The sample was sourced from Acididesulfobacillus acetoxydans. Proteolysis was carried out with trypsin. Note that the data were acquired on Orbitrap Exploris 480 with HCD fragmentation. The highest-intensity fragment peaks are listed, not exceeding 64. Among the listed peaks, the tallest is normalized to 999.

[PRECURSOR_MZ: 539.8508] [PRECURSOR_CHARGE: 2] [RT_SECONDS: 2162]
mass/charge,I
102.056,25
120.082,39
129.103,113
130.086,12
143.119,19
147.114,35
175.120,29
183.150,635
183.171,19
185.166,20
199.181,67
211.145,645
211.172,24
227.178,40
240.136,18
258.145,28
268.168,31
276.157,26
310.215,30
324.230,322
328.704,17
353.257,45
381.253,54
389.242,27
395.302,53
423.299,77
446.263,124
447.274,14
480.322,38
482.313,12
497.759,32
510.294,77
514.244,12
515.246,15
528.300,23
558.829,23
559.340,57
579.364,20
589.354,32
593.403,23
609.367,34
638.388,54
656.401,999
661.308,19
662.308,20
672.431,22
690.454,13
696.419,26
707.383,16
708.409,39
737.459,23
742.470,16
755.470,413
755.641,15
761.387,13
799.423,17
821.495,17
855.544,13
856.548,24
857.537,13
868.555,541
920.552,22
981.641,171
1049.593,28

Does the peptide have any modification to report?
No, none to report.

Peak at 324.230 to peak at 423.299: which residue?
The difference is 99.069, which corresponds to valine (V), residue mass 99.068.

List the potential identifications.
PLIVPIGLEK [high]

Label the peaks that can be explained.
102.06 [imm(E)], 129.10 [y1-H2O], 130.09 [y1-NH3], 147.11 [y1], 183.15 [a2], 199.18 [int(LI-CO)], 211.15 [b2], 227.18 [int(LI)], 258.15 [y2-H2O], 268.17 [int(PIG)], 276.16 [y2], 310.22 [int(IVP)], 324.23 [b3], 328.70 [y6²⁺], 381.25 [int(PIGL)], 389.24 [y3], 395.30 [a4], 423.30 [b4], 446.26 [y4], 482.31 [y9-H2O²⁺], 510.29 [int(PIGLE)], 638.39 [y6-H2O], 656.40 [y6], 690.45 [b7], 737.46 [y7-H2O], 755.47 [y7], 868.56 [y8], 981.64 [y9]

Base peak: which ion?
What appears at m/z 656.401 is y6, namely the last 6 residues (PIGLEK), charge 1+.

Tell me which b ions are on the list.
b2, b3, b4 and b7.

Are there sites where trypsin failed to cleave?
No.